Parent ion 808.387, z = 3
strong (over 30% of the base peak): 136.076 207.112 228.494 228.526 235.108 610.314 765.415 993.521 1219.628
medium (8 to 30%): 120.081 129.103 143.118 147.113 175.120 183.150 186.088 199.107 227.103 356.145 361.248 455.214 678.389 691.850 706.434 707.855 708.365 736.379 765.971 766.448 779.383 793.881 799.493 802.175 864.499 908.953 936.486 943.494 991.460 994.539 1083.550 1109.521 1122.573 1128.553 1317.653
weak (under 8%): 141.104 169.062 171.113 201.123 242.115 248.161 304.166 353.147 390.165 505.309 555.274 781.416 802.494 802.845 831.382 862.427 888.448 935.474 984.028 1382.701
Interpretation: GSEGLYMVN[Deamidated]GPPHFTESTVFPR
Certainty: 0.70
Fragment assignments: 175.120 = y_1 +R, 936.486 = y_8, 1083.550 = y_9 +F, 1317.653 = y_11 +PH, 707.855 = y_12(2+) +P, 736.379 = y_13(2+) +G, 793.881 = y_14(2+) +N[Deamidated], 908.953 = y_16(2+) +MV, 120.081 = Imm-F, 136.076 = Imm-Y

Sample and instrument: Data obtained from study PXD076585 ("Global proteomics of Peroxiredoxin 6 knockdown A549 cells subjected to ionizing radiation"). Taxon: Homo sapiens. Sample conditions: strain: A549; material: cells. The digestion used trypsin. Acquisition details: instrument Orbitrap Exploris 480, fragmentation HCD.